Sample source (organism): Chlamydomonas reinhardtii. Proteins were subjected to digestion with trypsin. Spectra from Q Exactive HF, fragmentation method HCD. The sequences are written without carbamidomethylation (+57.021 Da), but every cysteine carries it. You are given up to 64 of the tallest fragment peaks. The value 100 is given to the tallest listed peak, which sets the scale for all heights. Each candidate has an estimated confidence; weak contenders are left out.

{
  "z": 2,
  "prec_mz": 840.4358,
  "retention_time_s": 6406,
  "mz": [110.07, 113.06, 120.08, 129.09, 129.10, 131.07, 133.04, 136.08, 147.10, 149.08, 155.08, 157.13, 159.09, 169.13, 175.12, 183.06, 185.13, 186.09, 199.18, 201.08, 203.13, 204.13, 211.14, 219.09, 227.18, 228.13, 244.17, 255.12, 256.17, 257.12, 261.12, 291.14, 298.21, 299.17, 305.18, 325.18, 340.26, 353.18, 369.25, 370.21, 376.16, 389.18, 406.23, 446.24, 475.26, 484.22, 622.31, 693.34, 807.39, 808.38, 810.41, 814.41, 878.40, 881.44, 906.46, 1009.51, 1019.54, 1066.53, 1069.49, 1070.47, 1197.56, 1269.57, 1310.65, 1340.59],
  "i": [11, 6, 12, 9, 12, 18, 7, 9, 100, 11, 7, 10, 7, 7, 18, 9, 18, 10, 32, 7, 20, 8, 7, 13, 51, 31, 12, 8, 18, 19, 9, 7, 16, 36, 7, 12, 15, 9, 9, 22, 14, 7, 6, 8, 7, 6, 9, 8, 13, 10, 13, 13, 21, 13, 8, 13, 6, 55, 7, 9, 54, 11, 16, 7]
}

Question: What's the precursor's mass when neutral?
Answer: That works out to 1678.857 Da: (m/z − 1.00728) × 2.

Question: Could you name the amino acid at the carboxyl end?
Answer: Arginine (R)

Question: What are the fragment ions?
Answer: y1 = 175.12, y4 = 475.26, y7 = 810.41, y8 = 881.44, y10 = 1009.51, y11 = 1066.53, y12 = 1197.56, y13 = 1310.65, b2 = 228.13, b3 = 299.17, b4 = 370.21, b4-NH3 = 353.18, internal GGA = 186.09, internal AAL = 256.17, internal NAA = 257.12, imm(F) = 120.08

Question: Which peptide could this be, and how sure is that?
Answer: LNAALMGGAASTFATQR (99%)

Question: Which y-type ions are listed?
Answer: y1, y4, y7, y8, y10, y11, y12 and y13.

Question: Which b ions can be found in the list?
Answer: b2, b3 and b4.

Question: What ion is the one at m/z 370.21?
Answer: m/z 370.21 is b4: the first 4 residues (LNAA), charge 1+.